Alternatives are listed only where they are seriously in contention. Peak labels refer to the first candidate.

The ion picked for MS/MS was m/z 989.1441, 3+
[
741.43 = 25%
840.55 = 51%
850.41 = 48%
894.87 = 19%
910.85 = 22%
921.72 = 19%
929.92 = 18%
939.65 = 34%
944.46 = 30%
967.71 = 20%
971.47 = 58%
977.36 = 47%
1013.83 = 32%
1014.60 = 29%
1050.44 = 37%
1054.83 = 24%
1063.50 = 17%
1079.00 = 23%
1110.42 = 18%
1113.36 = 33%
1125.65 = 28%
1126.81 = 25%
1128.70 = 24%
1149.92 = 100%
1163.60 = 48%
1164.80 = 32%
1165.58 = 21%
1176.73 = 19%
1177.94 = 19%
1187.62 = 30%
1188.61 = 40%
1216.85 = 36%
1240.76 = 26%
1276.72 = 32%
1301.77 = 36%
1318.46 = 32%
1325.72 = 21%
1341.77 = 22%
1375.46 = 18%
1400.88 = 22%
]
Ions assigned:
- 741.43: y6
- 840.55: y7
- 939.65: y8
- 1013.83: b18++
- 1063.50: b19++
- 1113.36: b20++
- 1125.65: y10
- 1240.76: y11 or y21++
- 1341.77: y12
Sequences that fit:
1. QATNAEVLKEDDYFTDGEVVNYFVAK - 90%
Calculated monoisotopic mass: 2964.4029 Da
Precursor mass error: +2.6 ppm
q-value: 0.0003

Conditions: Sample source (organism): Clostridioides difficile 630. Cytosolic protein from sonicated cells, 14N sample mixed 1:1 with 15N heavy standard, SDS-PAGE with 10 gel slices, in-gel trypsin digestion, iRT peptides; nanoLC C18 80 min gradient, LTQ Orbitrap Velos Pro, top-20 DDA. Digestion: trypsin. Instrument: LTQ Orbitrap Velos; fragmentation: CID. Fragment tolerance: 0.5 m/z.